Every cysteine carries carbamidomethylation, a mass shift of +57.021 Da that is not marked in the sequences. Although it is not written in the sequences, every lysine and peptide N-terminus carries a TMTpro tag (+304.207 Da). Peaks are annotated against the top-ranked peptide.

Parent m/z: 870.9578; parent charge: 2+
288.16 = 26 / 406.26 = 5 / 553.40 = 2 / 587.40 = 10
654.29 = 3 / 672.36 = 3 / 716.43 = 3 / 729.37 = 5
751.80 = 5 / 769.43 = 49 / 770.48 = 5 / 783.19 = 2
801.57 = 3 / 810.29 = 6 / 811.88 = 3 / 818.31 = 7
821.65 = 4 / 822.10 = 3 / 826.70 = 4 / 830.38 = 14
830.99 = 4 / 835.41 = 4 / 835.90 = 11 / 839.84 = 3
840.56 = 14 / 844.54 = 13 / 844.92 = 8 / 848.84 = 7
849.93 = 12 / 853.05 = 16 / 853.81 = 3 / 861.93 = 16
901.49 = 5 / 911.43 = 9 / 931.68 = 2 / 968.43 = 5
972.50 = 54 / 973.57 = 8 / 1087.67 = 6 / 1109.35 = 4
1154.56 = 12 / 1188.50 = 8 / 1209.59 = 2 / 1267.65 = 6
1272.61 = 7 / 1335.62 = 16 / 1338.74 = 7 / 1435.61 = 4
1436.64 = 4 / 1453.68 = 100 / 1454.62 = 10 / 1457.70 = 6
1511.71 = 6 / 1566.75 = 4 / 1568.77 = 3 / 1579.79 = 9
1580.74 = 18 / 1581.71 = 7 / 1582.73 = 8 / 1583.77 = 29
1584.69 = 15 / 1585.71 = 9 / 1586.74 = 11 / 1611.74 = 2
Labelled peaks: 288.16 = y2 +LR, 587.40 = y5 +LAD, 716.43 = y6 +E, 830.38 = y8 +GG, 901.49 = y9 +A, 972.50 = y10 +A, 1188.50 = y12 +TD, 1335.62 = y13 +F, 406.26 = b1 +T, 553.40 = b2 +F, 654.29 = b3 +T, 769.43 = b4 +D, 840.56 = b5 +A, 911.43 = b6 +A, 968.43 = b7 +G, 1154.56 = b9 +GE, 1267.65 = b10 +L, 1338.74 = b11 +A, 1453.68 = b12 +D, 1566.75 = b13 +L, 1435.61 = b12-H2O, 1436.64 = b12-NH3, 861.93 = precursor-H2O++, 770.48 = b4 iso1, 973.57 = y10 iso1, 1454.62 = b12 iso1
Top hit: TFTDAAGGELADLR
Posterior probability: 99%
Mods: only the fixed ones | Formula: C69[13C]7H122N18[15N]2O26 | Monoisotopic mass: 1739.9015 Da | Error: -0.2 ppm | Matched intensity: 59% | Bonds covered: 13 of 13 | Measured neutral mass: 1739.901 Da

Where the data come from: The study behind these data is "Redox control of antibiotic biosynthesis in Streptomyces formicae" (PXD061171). organism=Streptomyces formicae. The sample: material: whole-cell biomass; medium: SFM agar; time: 5 days growth. Digested with trypsin. Instrument used: Orbitrap Eclipse. Fragmentation used: CID. MS2 resolution: low (0.5 m/z tolerance).